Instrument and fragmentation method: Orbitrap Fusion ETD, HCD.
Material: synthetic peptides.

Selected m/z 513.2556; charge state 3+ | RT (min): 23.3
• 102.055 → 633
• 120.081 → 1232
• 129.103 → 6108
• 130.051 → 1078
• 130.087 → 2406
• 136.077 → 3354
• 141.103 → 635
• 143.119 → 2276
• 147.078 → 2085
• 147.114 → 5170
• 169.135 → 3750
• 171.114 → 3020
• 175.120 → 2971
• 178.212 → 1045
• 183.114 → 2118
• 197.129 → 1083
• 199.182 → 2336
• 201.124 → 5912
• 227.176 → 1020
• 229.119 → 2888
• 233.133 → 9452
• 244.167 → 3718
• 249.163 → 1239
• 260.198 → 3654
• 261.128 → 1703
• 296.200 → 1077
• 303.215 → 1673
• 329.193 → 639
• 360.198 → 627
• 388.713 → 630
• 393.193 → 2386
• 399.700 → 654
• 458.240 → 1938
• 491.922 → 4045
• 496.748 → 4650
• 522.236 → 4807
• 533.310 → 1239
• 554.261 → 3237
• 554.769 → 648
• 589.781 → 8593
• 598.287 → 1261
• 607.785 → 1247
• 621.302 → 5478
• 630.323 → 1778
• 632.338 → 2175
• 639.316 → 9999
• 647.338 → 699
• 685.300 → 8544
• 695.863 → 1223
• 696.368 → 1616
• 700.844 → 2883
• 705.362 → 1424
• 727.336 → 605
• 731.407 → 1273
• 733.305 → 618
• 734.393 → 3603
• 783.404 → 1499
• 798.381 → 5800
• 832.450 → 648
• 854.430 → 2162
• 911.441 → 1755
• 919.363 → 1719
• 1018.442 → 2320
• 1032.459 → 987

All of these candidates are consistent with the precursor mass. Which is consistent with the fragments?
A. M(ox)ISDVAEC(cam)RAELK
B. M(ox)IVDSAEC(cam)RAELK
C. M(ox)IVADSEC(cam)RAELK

Candidate C, M(ox)IVADSEC(cam)RAELK. Count the b and y ions that match: 6 for A, 8 for B and 10 for C.

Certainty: 0.99
Matched peaks: 102.055 = imm(E), 129.103 = y1-H2O+, 130.087 = y1-NH3+, 147.114 = y1+, 197.129 = b2-CH4SO+, 233.133 = a2+, 260.198 = y2+, 261.128 = b2+, 296.200 = b3-CH4SO+, 360.198 = b3+, 388.713 = y6++, 491.922 = precursor-CH4SO+++, 496.748 = y8++, 554.261 = y9++, 554.769 = y9++ isotope, 589.781 = y10++, 639.316 = y11++, 695.863 = y12++, 696.368 = y12++ isotope